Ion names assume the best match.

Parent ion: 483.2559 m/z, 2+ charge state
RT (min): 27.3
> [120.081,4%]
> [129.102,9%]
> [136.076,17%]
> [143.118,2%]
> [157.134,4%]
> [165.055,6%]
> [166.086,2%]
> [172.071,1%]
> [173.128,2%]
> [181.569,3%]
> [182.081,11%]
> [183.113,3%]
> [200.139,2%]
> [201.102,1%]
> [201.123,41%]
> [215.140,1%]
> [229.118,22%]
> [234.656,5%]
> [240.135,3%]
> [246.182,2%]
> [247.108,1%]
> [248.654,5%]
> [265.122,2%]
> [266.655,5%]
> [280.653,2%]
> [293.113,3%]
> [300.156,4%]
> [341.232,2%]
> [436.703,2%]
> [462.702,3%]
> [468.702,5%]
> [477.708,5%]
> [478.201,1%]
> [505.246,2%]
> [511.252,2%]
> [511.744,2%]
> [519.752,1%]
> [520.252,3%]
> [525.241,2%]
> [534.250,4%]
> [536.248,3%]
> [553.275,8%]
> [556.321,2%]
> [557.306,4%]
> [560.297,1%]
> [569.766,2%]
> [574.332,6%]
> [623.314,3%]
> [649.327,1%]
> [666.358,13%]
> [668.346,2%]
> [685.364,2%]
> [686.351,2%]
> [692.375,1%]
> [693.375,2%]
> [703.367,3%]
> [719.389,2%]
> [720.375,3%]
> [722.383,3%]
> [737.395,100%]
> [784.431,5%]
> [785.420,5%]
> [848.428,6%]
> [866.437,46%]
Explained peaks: 136.076 immonium Y, 182.081 y1, 201.123 a2, 229.118 b2, 300.156 b3, 341.232 internal AIR, 536.248 y4-17, 553.275 y4, 649.327 y5-17, 666.358 y5, 719.389 y6-18, 720.375 y6-17, 737.395 y6, 784.431 b7, 848.428 y7-18, 866.437 y7
Suggested sequence: VEAIRTNY
Estimated confidence: 99%
Runners-up: nothing close
Elemental formula: C42H68N12O14 | Calculated monoisotopic mass: 964.4978 Da | Source protein: Large ribosomal subunit protein eL8 (RPL7A, P62424) | Position in protein: 219-226 | Species: Homo sapiens

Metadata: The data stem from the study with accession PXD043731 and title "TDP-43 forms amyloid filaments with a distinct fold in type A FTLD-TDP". This one is from Homo sapiens. The protease used was chymotrypsin. The mass spectrometer used was Orbitrap Eclipse, with HCD as the fragmentation method.